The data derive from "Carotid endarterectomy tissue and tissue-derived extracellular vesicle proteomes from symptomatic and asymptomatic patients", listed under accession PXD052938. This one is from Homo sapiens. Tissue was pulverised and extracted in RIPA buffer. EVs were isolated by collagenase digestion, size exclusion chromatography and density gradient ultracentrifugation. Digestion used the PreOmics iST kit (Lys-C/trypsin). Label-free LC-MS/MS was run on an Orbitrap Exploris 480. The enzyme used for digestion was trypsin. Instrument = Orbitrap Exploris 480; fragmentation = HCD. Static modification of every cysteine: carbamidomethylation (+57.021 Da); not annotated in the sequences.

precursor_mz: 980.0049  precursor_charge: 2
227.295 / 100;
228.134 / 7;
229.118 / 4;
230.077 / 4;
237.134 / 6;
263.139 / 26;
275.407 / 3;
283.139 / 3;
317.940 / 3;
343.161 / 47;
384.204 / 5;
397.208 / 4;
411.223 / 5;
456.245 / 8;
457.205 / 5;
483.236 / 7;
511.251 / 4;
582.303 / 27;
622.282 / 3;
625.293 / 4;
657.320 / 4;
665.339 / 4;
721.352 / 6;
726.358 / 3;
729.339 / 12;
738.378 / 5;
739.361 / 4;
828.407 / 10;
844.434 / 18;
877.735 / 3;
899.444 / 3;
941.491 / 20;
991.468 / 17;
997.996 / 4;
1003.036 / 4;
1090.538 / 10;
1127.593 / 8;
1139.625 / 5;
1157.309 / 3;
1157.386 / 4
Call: LNDLNSVLVM[+15.9949]PTFHVPF
Probability: 99%
Runners-up: none in contention
Modified residues: oxidation on M10; Calculated monoisotopic mass: 1957.9972 Da; Precursor error: -1.0 ppm; Explained intensity: 46%; Bond coverage: 8 of 16; Protein match: Apolipoprotein B-100 (APOB, P04114); Residues: 3737-3753; Order not fixed by the main ion series: L1-N2, N5-S6, V7-L8, P11-V15, P16-F17
Ions assigned:
* 343.161 = b3+
* 582.303 = int(PTFHV)
* 263.139 = y2+
* 844.434 = y7+
* 991.468 = y8+
* 1090.538 = y9+
* 456.245 = b4+
* 228.134 = b2+
* 483.236 = int(PTFH)
* 1139.625 = y10-CH4SO+
* 738.378 = b7-H2O+
* 384.204 = int(FHV)
* 457.205 = int(NDLN)
* 739.361 = b7-NH3+
* 657.320 = b6+